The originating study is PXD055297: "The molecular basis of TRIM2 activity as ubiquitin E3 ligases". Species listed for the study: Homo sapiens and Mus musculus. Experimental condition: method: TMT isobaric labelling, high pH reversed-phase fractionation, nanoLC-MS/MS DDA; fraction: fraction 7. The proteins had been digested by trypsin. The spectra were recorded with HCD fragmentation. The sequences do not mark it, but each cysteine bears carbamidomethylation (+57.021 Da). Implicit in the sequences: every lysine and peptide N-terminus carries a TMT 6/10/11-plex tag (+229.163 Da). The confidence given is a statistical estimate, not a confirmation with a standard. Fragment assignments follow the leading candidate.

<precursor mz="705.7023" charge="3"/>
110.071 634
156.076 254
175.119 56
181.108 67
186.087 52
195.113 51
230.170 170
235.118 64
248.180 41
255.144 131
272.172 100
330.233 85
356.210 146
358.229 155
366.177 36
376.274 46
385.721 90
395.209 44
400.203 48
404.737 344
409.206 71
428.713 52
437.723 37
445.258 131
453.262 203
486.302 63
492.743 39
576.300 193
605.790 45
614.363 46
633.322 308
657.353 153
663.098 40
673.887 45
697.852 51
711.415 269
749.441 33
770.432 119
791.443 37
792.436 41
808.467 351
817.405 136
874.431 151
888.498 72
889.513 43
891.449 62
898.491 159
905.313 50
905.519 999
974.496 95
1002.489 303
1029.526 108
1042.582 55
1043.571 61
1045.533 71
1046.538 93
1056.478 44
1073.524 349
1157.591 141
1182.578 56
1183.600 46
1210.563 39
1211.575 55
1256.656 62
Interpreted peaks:
  175.119 y1 +R
  272.172 y2 +P
  486.302 y4 +TL
  614.363 y5 +Q
  711.415 y6 +P
  356.210 y6 2+
  808.467 y7 +P
  404.737 y7 2+
  905.519 y8 +P
  453.262 y8 2+
  1042.582 y9 +H
  358.229 b1 +Q
  445.258 b2 +S
  576.300 b3 +M
  633.322 b4 +G
  817.405 b6 +PS
  874.431 b7 +G
  1002.489 b8 +Q
  1073.524 b9 +A
  605.790 b10 2+ +H
  255.144 y2-NH3
  791.443 y7-NH3
  888.498 y8-NH3
  330.233 a1
  974.496 a8
  1045.533 a9
  186.087 GQ internal
  195.113 PP internal
  235.118 HP internal
  110.071 imm H
  230.170 tag ion
  1046.538 a9 isotope
Assignment: QSMGPSGQAHPPPQTLPR (0.99)
Modifications: only the fixed ones; Precursor mass error: -2.0 ppm; Bonds covered: 15 of 17; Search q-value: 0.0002; Observed mass: 2114.085 Da; Order not fixed by the main ion series: P5-S6, T15-L16